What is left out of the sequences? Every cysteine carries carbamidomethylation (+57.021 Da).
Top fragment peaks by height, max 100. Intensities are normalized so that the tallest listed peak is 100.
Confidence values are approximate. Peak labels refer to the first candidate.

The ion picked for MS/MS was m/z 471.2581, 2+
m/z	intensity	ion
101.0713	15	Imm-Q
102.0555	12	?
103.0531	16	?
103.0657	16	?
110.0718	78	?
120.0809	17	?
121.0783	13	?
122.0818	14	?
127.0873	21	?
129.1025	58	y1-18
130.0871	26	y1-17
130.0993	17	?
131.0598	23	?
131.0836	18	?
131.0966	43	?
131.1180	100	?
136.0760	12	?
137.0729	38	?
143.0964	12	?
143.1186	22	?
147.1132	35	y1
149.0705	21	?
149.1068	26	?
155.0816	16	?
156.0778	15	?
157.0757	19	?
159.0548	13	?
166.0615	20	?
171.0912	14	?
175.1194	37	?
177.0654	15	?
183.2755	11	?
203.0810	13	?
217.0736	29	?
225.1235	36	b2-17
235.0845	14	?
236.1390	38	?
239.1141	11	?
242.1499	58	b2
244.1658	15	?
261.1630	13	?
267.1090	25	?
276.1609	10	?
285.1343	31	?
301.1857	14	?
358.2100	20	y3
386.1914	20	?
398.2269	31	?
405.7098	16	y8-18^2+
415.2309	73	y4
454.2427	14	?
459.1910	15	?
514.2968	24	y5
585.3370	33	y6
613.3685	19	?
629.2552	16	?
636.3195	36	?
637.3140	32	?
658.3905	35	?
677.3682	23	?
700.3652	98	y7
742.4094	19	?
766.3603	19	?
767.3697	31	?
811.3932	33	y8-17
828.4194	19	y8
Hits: {"LQDAVGPNK": "confident"}
Mass error: +4.1 ppm; Share of listed intensity explained: 31%; Bond coverage: 7 of 8; Order not fixed by the main ion series: P7-N8

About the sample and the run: Sample source (organism): Physcomitrium patens. The sample: material: protonema; treatment: high light; time: 1 h; mixed genotypes: wild type background (plastid roGFP2 sensor line) and gr1 knockout. The protein sample was treated with trypsin for digestion. Instrument and fragmentation method: Q Exactive, HCD.